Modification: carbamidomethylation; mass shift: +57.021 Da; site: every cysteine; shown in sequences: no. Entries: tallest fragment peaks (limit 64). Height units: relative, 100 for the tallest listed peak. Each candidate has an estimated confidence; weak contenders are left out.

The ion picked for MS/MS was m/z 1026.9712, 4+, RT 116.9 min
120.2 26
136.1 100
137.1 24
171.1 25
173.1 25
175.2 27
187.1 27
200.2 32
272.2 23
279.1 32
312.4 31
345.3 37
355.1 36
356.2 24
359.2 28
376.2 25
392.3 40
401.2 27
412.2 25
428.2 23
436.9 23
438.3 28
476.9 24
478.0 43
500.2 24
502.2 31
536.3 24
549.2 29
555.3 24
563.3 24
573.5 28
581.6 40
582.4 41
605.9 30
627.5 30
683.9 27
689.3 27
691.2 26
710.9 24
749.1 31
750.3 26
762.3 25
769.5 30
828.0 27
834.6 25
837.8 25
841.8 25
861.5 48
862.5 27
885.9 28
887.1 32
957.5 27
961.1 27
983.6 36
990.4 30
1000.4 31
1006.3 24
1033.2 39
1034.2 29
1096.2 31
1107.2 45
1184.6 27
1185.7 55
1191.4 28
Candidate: EGTPHVM(+15.99)CAYLYDVAGLFSGFYEHCPILSAENDAVR [90%]
Molecular formula: C182H266N46O57S3
Theoretical neutral mass: 4103.8492 Da
Matched intensity: 27%
Bond coverage: 10 of 35
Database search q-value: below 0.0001
Precursor neutral mass: 4103.856 Da
Stretches of unproven order: E1-G2, T3-A9, L11-A15, G16-F18, S19-G20, F21-C25, P26-L28, S29-D33, A34-V35
Fragment assignments:
120.2 26 F immonium
136.1 100 Y immonium
137.1 24 ?
171.1 25 ?
173.1 25 y3²⁺
175.2 27 y1
187.1 27 b2
200.2 32 ?
272.2 23 ?
279.1 32 ?
312.4 31 ?
345.3 37 y3
355.1 36 ?
356.2 24 ?
359.2 28 ?
376.2 25 ?
392.3 40 ?
401.2 27 ?
412.2 25 ?
428.2 23 ?
436.9 23 ?
438.3 28 ?
476.9 24 ?
478.0 43 ?
500.2 24 b9²⁺
502.2 31 ?
536.3 24 ?
549.2 29 ?
555.3 24 ?
563.3 24 ?
573.5 28 ?
581.6 40 b10²⁺
582.4 41 ?
605.9 30 ?
627.5 30 ?
683.9 27 ?
689.3 27 y18³⁺
691.2 26 ?
710.9 24 ?
749.1 31 ?
750.3 26 ?
762.3 25 ?
769.5 30 ?
828.0 27 ?
834.6 25 ?
837.8 25 ?
841.8 25 ?
861.5 48 y8
862.5 27 ?
885.9 28 ?
887.1 32 ?
957.5 27 y9-NH3
961.1 27 y16²⁺
983.6 36 ?
990.4 30 ?
1000.4 31 ?
1006.3 24 ?
1033.2 39 y18²⁺
1034.2 29 ?
1096.2 31 ?
1107.2 45 ?
1184.6 27 y11
1185.7 55 ?
1191.4 28 y21²⁺

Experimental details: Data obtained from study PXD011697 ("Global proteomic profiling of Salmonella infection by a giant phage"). The specimen is from Salmonella phage SPN3US. Conditions of this sample: material: cells; medium: M9CA medium with glucose. Protease: trypsin. Analysis was carried out on Orbitrap Fusion Lumos. Expect fragment mass errors of up to 0.5 m/z.